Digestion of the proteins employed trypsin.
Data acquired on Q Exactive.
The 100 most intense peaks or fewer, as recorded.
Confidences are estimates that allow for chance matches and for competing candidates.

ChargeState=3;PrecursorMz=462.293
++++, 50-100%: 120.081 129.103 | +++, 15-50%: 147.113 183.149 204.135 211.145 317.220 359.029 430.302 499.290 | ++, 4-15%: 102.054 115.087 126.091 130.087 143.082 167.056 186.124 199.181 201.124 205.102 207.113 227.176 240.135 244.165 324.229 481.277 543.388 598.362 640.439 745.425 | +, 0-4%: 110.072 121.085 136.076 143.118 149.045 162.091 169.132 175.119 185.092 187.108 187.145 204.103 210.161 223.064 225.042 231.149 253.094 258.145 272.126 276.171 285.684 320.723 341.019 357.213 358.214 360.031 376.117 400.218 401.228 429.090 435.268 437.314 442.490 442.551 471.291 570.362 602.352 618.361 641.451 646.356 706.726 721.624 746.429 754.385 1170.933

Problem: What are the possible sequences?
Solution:
* AAEKVVFPLILGK - 0.99

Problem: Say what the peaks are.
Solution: 120.08 [Imm-F]; 129.10 [y1-H2O]; 211.15 [int(PL)]; 317.22 [y3]; 204.14 [y2]; 183.15 [int(PL-CO)]; 430.30 [y4]; 499.29 [b5]; 147.11 [y1]; 324.23 [int(PLI)]; 199.18 [int(LI-CO)]; 640.44 [y6]; 598.36 [b6]; 130.09 [y1-NH3]; 481.28 [b5-H2O]; 240.14 [int(EK-H2O)]; 745.43 [b7]; 115.09 [a2]; 186.12 [y2-H2O]; 543.39 [y5]; 143.08 [b2]; 227.18 [int(LI)]; 102.05 [Imm-E]; 258.15 [int(EK)]; 400.22 [b4]; 320.72 [y6++]; 187.11 [y2-NH3]; 471.29 [a5]; 570.36 [a6]; 357.21 [int(EKV)]; 272.13 [b3]; 437.31 [int(PLIL)]; 121.09 [Imm-F iso1]; 358.21 [int(FPL)]; 746.43 [b7 iso1]